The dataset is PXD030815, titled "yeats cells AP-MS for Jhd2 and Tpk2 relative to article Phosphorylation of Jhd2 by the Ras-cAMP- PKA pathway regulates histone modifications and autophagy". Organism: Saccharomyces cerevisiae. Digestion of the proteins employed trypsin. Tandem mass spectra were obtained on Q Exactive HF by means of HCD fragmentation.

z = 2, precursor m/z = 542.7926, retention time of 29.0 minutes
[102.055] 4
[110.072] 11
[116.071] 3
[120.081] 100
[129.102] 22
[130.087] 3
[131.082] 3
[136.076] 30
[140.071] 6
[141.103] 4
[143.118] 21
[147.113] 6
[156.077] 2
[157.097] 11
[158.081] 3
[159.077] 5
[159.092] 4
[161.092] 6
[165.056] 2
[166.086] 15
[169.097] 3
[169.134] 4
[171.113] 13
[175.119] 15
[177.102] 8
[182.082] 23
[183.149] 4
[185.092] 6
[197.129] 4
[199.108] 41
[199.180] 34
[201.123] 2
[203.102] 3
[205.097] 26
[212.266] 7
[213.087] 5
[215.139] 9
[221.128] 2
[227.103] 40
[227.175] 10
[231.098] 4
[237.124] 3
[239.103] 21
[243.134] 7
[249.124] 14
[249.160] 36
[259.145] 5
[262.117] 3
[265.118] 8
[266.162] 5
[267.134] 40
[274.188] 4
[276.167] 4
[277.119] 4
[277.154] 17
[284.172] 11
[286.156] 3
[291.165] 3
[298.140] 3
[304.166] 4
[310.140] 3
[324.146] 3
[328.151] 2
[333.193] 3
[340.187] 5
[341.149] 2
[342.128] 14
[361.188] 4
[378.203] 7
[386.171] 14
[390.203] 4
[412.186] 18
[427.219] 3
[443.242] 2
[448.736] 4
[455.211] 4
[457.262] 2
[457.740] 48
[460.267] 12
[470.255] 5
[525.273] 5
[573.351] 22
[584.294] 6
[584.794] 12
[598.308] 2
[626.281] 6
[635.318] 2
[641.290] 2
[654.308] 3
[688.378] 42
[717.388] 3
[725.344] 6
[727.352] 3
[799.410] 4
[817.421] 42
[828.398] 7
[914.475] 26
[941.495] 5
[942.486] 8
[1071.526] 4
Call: VAPEDIWVR
Conf.: confident
Could also be: nothing close
Mods: none; Mass error: -0.6 ppm; Intensity explained: 26%; Bond coverage: 7 of 8; Organism: Saccharomyces cerevisiae; Measured neutral mass: 1083.571 Da; Order taken from the database: V1-A2
Fragment annotation:
* 175.119 = y1
* 274.188 = y2
* 460.267 = y3
* 573.351 = y4
* 688.378 = y5
* 817.421 = y6
* 914.475 = y7
* 457.740 = y7^2
* 171.113 = b2
* 443.242 = y3-NH3
* 799.410 = y6-H2O
* 448.736 = y7-H2O^2
* 143.118 = a2
* 298.140 = internal APE
* 342.128 = internal PED
* 455.211 = internal PEDI
* 641.290 = internal PEDIW
* 102.055 = imm(E)
* 159.092 = imm(W)